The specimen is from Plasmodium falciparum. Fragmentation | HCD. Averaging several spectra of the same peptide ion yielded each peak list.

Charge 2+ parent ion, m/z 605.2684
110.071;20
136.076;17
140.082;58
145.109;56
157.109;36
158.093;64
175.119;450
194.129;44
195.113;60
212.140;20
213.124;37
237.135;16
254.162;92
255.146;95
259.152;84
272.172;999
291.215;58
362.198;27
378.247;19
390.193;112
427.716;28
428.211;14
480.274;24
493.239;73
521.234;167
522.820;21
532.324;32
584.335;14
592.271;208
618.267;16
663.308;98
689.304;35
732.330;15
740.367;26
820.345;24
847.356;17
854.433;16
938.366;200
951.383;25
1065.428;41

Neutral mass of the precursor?
1208.522 Da, found by subtracting 1.00728 from the m/z and multiplying the difference by 2.

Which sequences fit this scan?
{"(itraq4)-NMMAAC(cam)DPR": "almost certain"}

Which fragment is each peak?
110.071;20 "n/a"
136.076;17 "n/a"
140.082;58 "n/a"
145.109;56 "tag ion"
157.109;36 "y1-H2O"
158.093;64 "y1-NH3"
175.119;450 "y1"
194.129;44 "n/a"
195.113;60 "n/a"
212.140;20 "n/a"
213.124;37 "n/a"
237.135;16 "n/a"
254.162;92 "y2-H2O"
255.146;95 "y2-NH3"
259.152;84 "b1"
272.172;999 "y2"
291.215;58 "n/a"
362.198;27 "a2"
378.247;19 "n/a"
390.193;112 "b2"
427.716;28 "n/a"
428.211;14 "n/a"
480.274;24 "n/a"
493.239;73 "a3"
521.234;167 "b3"
522.820;21 "n/a"
532.324;32 "n/a"
584.335;14 "n/a"
592.271;208 "b4"
618.267;16 "y5"
663.308;98 "b5"
689.304;35 "y6"
732.330;15 "n/a"
740.367;26 "n/a"
820.345;24 "y7"
847.356;17 "n/a"
854.433;16 "n/a"
938.366;200 "b7"
951.383;25 "y8"
1065.428;41 "n/a"

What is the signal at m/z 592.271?
m/z 592.271 is identified as b4, representing the first 4 residues (NMMA), charge 1+.

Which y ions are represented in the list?
y1, y2, y5, y6, y7 and y8.

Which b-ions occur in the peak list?
b1, b2, b3, b4, b5 and b7.